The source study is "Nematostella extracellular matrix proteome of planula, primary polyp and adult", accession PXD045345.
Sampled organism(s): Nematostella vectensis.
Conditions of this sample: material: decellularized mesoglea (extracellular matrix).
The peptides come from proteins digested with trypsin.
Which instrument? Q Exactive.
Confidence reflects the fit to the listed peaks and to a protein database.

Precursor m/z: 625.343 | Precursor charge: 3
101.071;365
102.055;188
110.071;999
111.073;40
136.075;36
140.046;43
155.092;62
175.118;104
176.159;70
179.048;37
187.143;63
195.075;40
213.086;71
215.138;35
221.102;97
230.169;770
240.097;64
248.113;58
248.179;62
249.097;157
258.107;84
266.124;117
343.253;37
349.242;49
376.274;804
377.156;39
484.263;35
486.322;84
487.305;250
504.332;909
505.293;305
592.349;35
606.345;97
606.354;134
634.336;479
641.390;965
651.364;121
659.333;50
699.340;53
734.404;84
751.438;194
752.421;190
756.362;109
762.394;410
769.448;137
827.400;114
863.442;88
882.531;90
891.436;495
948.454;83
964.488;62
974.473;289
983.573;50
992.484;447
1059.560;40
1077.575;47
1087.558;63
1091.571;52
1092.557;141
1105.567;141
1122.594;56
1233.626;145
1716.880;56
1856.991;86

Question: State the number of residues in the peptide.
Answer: 11 residues.

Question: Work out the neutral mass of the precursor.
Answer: Take the m/z, subtract 1.00728, multiply what remains by 3, and you get 1873.007 Da.

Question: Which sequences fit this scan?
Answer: (tmt)-FQEQETLQHQK(tmt) (high, 99%)

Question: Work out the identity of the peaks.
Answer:
ion	m/z
immonium Q	101.071
immonium E	102.055
immonium H	110.071
immonium H 13C	111.073
int TL-CO	187.143
int TL	215.138
whole tag	230.169
int QE-H2O	240.097
int QE	258.107
int QH	266.124
a1	349.242
y1	376.274
y2-H2O	486.322
y2-NH3	487.305
y2	504.332
b2	505.293
a3	606.345
b3	634.336
y3	641.390
a4	734.404
y4-H2O	751.438
y4-NH3	752.421
b4	762.394
y4	769.448
a5	863.442
y5	882.531
b5	891.436
a6	964.488
b6-H2O	974.473
y6	983.573
b6	992.484
a7	1077.575
b7-H2O	1087.558
b7	1105.567
b8	1233.626

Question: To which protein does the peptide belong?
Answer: 54 kDa nucleoporin (NEMVEDRAFT_v1g165839, A7S346), residues 404 to 414; the same sequence is also encoded elsewhere (other genes: 1).

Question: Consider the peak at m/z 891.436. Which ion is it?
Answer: That peak, m/z 891.436, is b5: the first 5 residues (FQEQE), charge 1+.

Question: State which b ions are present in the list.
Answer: b2, b3, b4, b5, b6, b7 and b8.

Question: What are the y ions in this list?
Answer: y1, y2, y3, y4, y5 and y6.